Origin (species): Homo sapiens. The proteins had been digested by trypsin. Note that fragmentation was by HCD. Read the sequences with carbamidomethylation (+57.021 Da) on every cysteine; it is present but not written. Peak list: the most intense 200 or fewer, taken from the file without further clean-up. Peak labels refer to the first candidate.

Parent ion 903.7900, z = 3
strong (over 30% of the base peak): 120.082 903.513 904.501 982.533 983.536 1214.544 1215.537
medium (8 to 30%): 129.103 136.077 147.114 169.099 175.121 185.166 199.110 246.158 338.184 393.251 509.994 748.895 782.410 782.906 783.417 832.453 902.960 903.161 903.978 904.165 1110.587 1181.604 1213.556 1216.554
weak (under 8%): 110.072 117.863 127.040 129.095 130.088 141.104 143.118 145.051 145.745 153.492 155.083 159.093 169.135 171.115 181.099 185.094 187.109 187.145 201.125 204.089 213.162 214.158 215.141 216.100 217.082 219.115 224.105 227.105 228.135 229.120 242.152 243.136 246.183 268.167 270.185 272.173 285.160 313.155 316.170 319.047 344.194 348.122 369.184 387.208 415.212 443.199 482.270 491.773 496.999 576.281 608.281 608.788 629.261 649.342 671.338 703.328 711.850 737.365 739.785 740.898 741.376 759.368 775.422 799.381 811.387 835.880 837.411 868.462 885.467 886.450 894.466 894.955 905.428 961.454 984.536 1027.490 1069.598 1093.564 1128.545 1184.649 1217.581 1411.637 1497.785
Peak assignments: 147.114 [y1], 246.183 [y2], 393.251 [y3], 885.467 [y7], 982.533 [y8], 491.773 [y8^2], 1110.587 [y9], 1181.604 [y10], 748.895 [y13^2], 187.109 [b2], 415.212 [b4], 1213.556 [b12], 129.103 [y1-H2O], 130.088 [y1-NH3], 868.462 [y7-NH3], 1093.564 [y9-NH3], 775.422 [y14-H2O^2], 169.099 [b2-H2O], 268.167 [b3-H2O], 316.170 [PAF internal], 120.082 [imm. F], 136.077 [imm. Y], 983.536 [y8 iso1], 984.536 [y8 iso2]
Candidate: VSVEVADVNDNAPAFAQPEYTVFVK
Probability correct: 90%
Molecular formula: C123H185N29O40; Error: +5.5 ppm; Intensity explained: 29%; Precursor neutral mass: 2708.348 Da; Order not shown by the fragments: V1-S2, V3-E4, V5-A12, P13-F15, E19-V22